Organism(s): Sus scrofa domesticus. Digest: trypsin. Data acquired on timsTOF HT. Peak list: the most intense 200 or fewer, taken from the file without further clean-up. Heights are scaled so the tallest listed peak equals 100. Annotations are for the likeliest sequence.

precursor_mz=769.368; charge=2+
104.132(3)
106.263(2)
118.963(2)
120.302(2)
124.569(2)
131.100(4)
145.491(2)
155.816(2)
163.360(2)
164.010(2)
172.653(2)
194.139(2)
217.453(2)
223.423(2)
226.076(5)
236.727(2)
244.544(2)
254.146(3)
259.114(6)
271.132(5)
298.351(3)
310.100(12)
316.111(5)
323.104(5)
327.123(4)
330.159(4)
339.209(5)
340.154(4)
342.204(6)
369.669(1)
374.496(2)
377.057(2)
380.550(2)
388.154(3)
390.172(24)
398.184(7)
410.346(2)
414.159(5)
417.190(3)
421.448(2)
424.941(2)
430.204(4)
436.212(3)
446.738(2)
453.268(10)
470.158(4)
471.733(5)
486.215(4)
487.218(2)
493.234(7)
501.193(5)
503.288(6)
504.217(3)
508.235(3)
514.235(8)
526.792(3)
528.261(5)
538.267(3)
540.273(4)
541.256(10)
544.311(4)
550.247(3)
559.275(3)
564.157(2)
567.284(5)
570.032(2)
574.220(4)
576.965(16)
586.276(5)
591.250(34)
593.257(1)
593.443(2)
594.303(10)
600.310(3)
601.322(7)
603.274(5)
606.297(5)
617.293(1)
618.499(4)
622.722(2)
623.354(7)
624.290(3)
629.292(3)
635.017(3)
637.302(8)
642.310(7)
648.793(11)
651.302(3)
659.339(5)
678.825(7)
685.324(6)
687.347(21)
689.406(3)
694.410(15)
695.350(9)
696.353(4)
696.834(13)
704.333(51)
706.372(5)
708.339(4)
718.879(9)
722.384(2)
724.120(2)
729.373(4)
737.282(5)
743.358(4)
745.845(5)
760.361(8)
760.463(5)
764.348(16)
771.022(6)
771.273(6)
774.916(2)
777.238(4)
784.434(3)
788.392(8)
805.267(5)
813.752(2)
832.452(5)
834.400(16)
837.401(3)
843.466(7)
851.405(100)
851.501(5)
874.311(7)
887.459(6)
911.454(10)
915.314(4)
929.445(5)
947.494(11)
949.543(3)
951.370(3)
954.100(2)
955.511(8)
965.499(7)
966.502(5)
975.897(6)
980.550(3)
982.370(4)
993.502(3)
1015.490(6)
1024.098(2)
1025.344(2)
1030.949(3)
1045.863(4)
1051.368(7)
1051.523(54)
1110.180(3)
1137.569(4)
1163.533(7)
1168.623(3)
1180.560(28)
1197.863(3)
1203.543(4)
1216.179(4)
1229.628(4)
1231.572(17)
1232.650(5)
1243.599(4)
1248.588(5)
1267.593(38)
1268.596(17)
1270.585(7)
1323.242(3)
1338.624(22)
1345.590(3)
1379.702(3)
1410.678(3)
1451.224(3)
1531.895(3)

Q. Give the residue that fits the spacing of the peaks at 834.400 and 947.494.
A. For a gap of 113.094, the match is leucine or isoleucine (L/I), with residue mass 113.084.

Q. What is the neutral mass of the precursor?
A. 1536.721 Da, the result of (m/z minus 1.00728) times 2.

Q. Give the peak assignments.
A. 851.405 y7 | 1051.523 y9 | 704.333 y6 | 1267.593 y11 | 591.250 y5 | 1180.560 y10 | 390.172 y3 | 1338.624 y12 | 1268.596 y11 13C | 834.400 b9 | 696.834 y13-NH3²⁺ | 947.494 b10 | 760.361 precursor-H2O²⁺ | 678.825 b14²⁺ | 1163.533 y10-NH3 | 574.220 y5-NH3 | 340.154 b5-H2O | 504.217 y4

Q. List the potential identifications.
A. GAAASESLFISNHAY
Estimated confidence: high, 99%
Not ruled out: nothing close